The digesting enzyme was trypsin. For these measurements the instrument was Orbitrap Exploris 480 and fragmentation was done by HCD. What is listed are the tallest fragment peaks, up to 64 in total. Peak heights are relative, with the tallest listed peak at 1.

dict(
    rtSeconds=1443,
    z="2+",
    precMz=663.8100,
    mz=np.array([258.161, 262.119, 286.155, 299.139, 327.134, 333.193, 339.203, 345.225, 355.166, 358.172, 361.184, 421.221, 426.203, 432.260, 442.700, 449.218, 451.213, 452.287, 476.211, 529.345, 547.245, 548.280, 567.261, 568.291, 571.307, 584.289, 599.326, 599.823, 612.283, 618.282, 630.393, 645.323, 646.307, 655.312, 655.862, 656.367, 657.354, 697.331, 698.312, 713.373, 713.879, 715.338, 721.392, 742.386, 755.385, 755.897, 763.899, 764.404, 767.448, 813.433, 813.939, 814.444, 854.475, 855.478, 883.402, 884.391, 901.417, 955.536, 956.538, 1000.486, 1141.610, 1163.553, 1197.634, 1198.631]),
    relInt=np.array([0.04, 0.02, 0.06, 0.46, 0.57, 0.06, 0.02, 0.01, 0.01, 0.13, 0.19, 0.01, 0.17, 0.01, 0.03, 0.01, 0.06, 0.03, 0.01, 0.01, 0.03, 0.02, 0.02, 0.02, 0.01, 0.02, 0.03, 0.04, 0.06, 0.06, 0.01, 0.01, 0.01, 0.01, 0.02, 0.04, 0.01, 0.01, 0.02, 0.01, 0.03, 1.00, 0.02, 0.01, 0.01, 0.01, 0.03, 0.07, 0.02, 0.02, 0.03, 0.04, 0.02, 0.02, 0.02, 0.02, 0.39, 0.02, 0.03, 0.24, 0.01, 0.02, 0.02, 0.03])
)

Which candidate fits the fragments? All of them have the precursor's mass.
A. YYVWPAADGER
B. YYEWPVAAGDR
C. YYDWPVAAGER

The answer is A. b and y ions matched in the spectrum: 13 for A, 3 for B and 4 for C.

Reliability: 99%
Explained peaks: 715.34 = y7, 327.13 = b2, 299.14 = a2, 901.42 = y8, 1000.49 = y9, 361.18 = y3, 426.20 = b3, 358.17 = y7++, 612.28 = b4, 618.28 = y6, 451.21 = y8++, 286.16 = int VW, 258.16 = int VW-CO, 547.25 = y5, 442.70 = y8-NH3++, 1163.55 = y10, 698.31 = y7-NH3, 884.39 = y8-NH3, 584.29 = a4, 883.40 = y8-H2O, 449.22 = int YVW, 476.21 = y4, 697.33 = y7-H2O
Another precursor seems to contribute: VGGFVTDLGGQTSHTAIVAR (3+, m/z 662.69): 345.23 = y3, 529.35 = y5, 630.39 = y6, 767.45 = y7, 955.54 = y9, 1197.63 = y12